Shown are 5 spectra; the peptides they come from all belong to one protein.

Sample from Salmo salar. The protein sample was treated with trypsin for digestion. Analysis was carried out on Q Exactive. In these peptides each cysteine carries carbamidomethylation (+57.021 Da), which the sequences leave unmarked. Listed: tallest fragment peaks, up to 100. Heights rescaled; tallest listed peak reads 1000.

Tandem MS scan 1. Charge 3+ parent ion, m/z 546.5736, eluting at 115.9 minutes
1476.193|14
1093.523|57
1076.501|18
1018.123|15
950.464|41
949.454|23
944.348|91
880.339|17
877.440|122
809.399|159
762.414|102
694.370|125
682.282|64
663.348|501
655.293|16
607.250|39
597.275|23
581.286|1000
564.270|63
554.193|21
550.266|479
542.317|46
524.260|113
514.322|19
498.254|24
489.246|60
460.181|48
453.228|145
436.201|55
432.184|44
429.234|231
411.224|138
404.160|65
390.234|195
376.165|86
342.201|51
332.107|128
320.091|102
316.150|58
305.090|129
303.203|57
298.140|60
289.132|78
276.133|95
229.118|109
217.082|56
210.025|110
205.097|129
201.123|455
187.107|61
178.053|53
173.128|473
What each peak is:
453.228 y3 +FMR
524.260 y4 +A
581.286 y5 +G
694.370 y6 +L
809.399 y7 +D
205.097 b2 +FG
276.133 b3 +A
682.282 b7
944.348 b9 +M[Oxidation]D
289.132 y2-NH3
436.201 y3-NH3
949.454 y9-CH4SO
460.181 b5-H2O
607.250 b6-H2O
320.091 int(GM[Oxidation]D)
Hits:
1) FGADSFGM[Oxidation]DLGAFMR - very strong, 99%
Likely co-fragmented peptide: SLIDISEDVLCSGVK, 3+, precursor 545.61. Ions: b2 201.123, y3 303.203, y4 390.234, b4 429.234, b5 542.317, y5 550.266, y6 663.348, y7 762.414, y8 877.440, y10 1093.523

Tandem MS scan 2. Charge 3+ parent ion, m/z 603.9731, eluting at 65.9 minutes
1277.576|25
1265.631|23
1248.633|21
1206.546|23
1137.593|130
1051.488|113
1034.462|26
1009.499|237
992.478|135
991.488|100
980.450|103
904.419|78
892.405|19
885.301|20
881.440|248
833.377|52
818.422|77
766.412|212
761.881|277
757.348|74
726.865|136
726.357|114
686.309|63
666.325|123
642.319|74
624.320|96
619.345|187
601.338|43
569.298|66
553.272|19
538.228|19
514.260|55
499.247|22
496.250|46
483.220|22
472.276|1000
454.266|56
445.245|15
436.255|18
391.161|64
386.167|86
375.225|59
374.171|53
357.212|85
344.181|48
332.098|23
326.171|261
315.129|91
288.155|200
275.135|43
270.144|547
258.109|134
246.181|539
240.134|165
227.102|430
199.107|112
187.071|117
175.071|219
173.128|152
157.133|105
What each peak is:
246.181 y2 +VK
375.225 y3 +E
472.276 y4 +P
619.345 y5 +F
766.412 y6 +F
881.440 y7 +D
1009.499 y8 +Q
1137.593 y9 +K
569.298 y9++
726.357 y12++ +GEQ
761.881 y13++ +A
818.422 y14++ +L
175.071 b2 +SS
288.155 b3 +L
357.212 y3-H2O
454.266 y4-H2O
601.338 y5-H2O
991.488 y8-H2O
992.478 y8-NH3
496.250 y8-H2O++
1248.633 y10-NH3
624.320 y10-H2O++
270.144 b3-H2O
187.071 int(GE)
199.107 int(PE-CO)
227.102 int(PE)
258.109 int(EQ)
315.129 int(GEQ)
326.171 int(PEV)
374.171 int(FPE)
386.167 int(AGEQ)
391.161 int(QDF)
514.260 int(EQKQ)
538.228 int(QDFF)
726.865 y12++ isotope
Hits:
1) SSLAGEQKQDFFPEVK - very strong, 99%

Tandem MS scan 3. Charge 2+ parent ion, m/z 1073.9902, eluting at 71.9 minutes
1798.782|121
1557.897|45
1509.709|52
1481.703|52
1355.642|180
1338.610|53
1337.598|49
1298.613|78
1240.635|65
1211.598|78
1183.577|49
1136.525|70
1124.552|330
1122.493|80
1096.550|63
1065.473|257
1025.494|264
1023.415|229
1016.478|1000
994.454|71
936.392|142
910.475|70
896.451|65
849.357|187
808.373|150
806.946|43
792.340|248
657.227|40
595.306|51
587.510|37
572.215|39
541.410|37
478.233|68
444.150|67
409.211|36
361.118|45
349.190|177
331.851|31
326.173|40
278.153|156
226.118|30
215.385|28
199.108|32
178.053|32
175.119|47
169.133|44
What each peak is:
278.153 y2 +MK
349.190 y3 +A
478.233 y4 +E
792.340 y7 +PGC
849.357 y8 +G
936.392 y9 +S
1023.415 y10 +S
1122.493 y11 +V
1016.478 y19++
896.451 b8
1025.494 b9 +E
1124.552 b10 +V
1211.598 b11 +S
1298.613 b12 +S
1355.642 b13 +G
1509.709 b15 +PG
1798.782 b17 +CE
1338.610 b13-NH3
1065.473 p-NH3++
326.173 int(PVE)
361.118 int(CEA)
Hits:
1) DGPVERIEEVSSGPGCEAMK - very strong, 99%

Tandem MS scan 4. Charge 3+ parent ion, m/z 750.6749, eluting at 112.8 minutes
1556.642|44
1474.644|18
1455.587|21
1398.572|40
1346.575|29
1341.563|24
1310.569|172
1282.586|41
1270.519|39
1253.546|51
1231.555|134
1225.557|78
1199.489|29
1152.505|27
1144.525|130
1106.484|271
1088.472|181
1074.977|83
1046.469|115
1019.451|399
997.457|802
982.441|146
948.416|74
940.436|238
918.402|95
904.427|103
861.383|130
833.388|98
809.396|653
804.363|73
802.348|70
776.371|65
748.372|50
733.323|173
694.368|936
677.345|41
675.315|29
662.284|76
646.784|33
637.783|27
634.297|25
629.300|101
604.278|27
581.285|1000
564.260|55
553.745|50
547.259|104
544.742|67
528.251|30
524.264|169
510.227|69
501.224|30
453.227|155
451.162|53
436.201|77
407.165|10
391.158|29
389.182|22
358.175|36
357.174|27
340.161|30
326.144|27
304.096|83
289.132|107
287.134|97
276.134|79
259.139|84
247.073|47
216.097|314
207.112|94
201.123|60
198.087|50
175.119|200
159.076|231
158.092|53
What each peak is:
175.119 y1 +R
453.227 y3 +FM
524.264 y4 +A
581.285 y5 +G
694.368 y6 +L
809.396 y7 +D
940.436 y8 +M
997.457 y9 +G
1144.525 y10 +F
1231.555 y11 +S
1346.575 y12 +D
1474.644 y14 +GA
982.441 y18++
1046.469 y20++ +GA
1074.977 y21++ +G
159.076 b2 +TG
216.097 b3 +G
287.134 b4 +A
358.175 b5 +A
629.300 b7 +DR
776.371 b8 +F
833.388 b9 +G
904.427 b10 +A
1019.451 b11 +D
510.227 b11++
1106.484 b12 +S
553.745 b12++
1253.546 b13 +F
1310.569 b14 +G
1556.642 b16 +MD
158.092 y1-NH3
289.132 y2-NH3
436.201 y3-NH3
564.260 y5-NH3
677.345 y6-NH3
802.348 y15-H2O++
198.087 b3-H2O
340.161 b5-H2O
501.224 b11-H2O++
1088.472 b12-H2O
544.742 b12-H2O++
646.784 b14-H2O++
259.139 a4
748.372 a8
1225.557 a13
1282.586 a14
247.073 int(MD)
276.134 int(FGA)
304.096 int(GMD)
357.174 int(DLGA)
391.158 int(FGAD)
451.162 int(FGMD)
Hits:
1) TGGAADRFGADSFGMDLGAFMR - very strong, 99%

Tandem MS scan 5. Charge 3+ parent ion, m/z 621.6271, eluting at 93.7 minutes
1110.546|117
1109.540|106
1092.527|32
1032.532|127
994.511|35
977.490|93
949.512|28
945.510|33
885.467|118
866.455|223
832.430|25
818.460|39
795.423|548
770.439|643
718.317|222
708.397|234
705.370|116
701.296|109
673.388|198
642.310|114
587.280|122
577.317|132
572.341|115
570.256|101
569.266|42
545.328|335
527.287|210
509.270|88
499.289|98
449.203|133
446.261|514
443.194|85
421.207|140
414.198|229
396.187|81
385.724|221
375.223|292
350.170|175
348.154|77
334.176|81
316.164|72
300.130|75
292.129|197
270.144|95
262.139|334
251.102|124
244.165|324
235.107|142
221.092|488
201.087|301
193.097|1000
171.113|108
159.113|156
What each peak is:
262.139 y2 +DK
375.223 y3 +L
446.261 y4 +A
545.328 y5 +V
708.397 y6 +Y
795.423 y7 +S
866.455 y8 +A
994.511 y9 +Q
1109.540 y10 +D
221.092 b2 +GY
292.129 b3 +A
977.490 y9-NH3
1092.527 y10-NH3
193.097 a2
171.113 int(VA)
201.087 int(AE)
235.107 int(YA)
251.102 int(SY)
316.164 int(FSV-H2O)
334.176 int(FSV)
348.154 int(AEF)
350.170 int(SYV)
414.198 int(VDQA)
421.207 int(ASYV)
449.203 int(FSVD)
1110.546 y10 isotope
Hits:
1) GYAEFSVDQASYVALDK - strong, 90%

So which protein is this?
Fibrinogen alpha chain (LOC106578169, A0A1S3N9Y0).

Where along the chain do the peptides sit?
GYAEFSVDQASYVALDK (183-199), SSLAGEQKQDFFPEVK (237-252), DGPVERIEEVSSGPGCEAMK (379-398), TGGAADRFGADSFGMDLGAFMR (446-467), FGADSFGMDLGAFMR (453-467).

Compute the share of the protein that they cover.
The sequence coverage is 75 of 503 residues, equal to 15%.